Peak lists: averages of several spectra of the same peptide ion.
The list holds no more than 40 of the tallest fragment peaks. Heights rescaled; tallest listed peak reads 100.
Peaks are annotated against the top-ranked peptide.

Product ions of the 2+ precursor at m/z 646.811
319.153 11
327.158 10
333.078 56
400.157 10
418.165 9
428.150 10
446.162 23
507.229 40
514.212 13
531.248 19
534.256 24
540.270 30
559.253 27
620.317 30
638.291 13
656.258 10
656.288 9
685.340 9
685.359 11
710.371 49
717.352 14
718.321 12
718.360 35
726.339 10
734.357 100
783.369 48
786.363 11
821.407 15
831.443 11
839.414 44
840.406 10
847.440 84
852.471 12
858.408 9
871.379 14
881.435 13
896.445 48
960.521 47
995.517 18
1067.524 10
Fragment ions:
y3 319.153
b3 333.078
a4 418.165
b4-H2O 428.150
b4 446.162
y5 507.229
a5 531.248
b5 559.253
y6 620.317
p-NH3^2 638.291
b6-NH3 656.258
y7-NH3 717.352
y7 734.357
b7 786.363
y8 847.440
y9 960.521
Shortlist:
* N[+0.9840]GC[+57.0215]LINLTSDGK (confidence 99%)
Molecular formula: C52H89N15O21S
Theoretical neutral mass: 1291.6078 Da
Backbone bonds with an ion: 6 of 11
Stretches of unproven order: N1-C3, T8-S9, D10-K12

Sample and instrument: The sample comes from Zea mays. Fragment ions were generated by CID.